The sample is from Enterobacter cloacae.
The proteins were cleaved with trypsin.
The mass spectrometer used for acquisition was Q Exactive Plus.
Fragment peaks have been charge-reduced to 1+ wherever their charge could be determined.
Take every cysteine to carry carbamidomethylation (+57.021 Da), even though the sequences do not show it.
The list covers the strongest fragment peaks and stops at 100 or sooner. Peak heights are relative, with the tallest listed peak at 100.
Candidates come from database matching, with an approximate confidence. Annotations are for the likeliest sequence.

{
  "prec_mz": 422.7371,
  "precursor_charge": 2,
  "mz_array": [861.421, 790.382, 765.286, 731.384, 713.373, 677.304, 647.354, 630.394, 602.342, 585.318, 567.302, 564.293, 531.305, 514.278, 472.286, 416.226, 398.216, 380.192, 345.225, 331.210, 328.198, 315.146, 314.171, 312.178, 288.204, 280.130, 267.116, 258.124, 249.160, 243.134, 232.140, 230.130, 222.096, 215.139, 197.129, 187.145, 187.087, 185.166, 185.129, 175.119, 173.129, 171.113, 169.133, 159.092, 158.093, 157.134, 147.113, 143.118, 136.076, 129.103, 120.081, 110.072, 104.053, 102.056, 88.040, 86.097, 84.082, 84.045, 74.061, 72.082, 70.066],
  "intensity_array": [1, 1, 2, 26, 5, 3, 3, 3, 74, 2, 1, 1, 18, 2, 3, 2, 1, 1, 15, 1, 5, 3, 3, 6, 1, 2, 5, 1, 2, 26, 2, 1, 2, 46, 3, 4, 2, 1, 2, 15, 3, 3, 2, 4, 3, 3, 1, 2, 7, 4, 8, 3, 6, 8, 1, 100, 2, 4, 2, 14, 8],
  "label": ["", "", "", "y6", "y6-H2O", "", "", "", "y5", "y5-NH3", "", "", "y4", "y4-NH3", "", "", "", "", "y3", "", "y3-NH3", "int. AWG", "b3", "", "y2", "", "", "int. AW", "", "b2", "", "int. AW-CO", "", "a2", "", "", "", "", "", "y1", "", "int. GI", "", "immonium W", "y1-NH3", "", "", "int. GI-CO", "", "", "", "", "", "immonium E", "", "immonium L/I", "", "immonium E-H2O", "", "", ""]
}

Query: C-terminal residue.
Residue: arginine (R).

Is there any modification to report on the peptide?
Negative.

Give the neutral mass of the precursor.
843.460 Da, the result of (m/z minus 1.00728) times 2.

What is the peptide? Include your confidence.
  LEAWGIR [99%]

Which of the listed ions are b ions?
b2 and b3.

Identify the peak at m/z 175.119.
That peak, m/z 175.119, is y1: the last residue (R), charge 1+.